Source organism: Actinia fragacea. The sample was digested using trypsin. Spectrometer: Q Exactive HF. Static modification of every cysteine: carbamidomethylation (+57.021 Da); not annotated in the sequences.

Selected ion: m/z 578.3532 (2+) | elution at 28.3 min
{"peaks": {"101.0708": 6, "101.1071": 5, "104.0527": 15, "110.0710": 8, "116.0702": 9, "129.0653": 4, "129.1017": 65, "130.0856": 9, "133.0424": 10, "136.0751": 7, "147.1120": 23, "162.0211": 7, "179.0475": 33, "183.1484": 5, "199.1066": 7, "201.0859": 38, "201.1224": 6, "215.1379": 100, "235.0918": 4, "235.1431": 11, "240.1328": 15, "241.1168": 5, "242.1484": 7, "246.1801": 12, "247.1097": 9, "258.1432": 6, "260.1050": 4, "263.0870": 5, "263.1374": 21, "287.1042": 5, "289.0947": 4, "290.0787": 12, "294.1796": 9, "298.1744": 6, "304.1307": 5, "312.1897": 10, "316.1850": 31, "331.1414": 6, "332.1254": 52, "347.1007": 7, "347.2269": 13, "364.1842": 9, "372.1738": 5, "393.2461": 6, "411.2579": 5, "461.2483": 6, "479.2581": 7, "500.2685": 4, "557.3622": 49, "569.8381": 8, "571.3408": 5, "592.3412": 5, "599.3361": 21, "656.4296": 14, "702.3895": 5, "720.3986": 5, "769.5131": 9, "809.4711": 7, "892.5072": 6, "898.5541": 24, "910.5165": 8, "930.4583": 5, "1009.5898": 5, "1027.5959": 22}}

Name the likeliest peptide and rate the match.
KEEIVPITVK, secure

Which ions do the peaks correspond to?
147.1120: y1
246.1801: y2
347.2269: y3
557.3622: y5
656.4296: y6
769.5131: y7
898.5541: y8
1027.5959: y9
258.1432: b2
500.2685: b4
599.3361: b5
809.4711: b7
910.5165: b8
1009.5898: b9
129.1017: y1-H2O
130.0856: y1-NH3
240.1328: b2-H2O
241.1168: b2-NH3
892.5072: b8-H2O
101.1071: a1
571.3408: a5
569.8381: p-NH3++
294.1796: internal PIT-H2O
312.1897: internal PIT
372.1738: internal EEI
411.2579: internal VPIT

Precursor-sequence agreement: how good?
Computed m/z 578.3528, giving +0.7 ppm error.

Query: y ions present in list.
y1, y2, y3, y5, y6, y7, y8 and y9.

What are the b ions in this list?
b2, b4, b5, b7, b8 and b9.